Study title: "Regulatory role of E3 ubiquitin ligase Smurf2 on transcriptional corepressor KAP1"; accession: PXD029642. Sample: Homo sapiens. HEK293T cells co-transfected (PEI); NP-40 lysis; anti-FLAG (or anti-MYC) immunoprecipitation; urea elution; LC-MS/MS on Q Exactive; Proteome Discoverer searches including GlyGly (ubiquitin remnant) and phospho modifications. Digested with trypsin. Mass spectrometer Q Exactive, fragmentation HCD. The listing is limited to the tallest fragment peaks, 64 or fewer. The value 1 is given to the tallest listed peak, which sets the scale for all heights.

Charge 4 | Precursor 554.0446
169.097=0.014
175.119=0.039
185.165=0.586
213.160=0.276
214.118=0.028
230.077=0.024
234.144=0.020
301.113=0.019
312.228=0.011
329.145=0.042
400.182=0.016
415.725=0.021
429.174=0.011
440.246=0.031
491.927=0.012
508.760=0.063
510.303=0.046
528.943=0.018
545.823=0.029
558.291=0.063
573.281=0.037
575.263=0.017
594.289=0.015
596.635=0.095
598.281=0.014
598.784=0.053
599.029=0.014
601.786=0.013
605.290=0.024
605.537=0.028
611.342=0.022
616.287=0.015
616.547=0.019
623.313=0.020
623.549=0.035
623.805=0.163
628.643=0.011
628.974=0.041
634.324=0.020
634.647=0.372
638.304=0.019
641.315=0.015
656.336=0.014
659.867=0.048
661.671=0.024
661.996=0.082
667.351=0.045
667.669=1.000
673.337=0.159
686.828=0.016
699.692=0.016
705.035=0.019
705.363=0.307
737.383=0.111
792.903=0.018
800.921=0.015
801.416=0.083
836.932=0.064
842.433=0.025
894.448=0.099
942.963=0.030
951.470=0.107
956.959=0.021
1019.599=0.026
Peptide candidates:
1. VLVNDAQKVTEGQ[Deamidated]QERLER, probability 80%
2. VLVNDAQKVTEGQQ[Deamidated]ERLER, probability 15%
The doubt is over which residue is modified.
Organism: Homo sapiens; Precursor neutral mass: 2212.149 Da
Ion assignments, assuming the first: 175.12 y1, 415.73 y6^2, 508.76 y8^2, 573.28 y9^2, 623.81 y10^2, 673.34 y11^2, 737.38 y12^2, 491.93 y12^3, 801.42 y13^2, 836.93 y14^2, 558.29 y14^3, 894.45 y15^2, 596.64 y15^3, 951.47 y16^2, 634.65 y16^3, 667.67 y17^3, 705.36 y18^3, 213.16 b2, 312.23 b3, 792.90 y13-NH3^2, 942.96 y16-NH3^2, 185.17 a2, 214.12 int VN, 230.08 int ND, 301.11 int NDA, 329.15 int VND, 400.18 int VNDA, 429.17 int NDAQ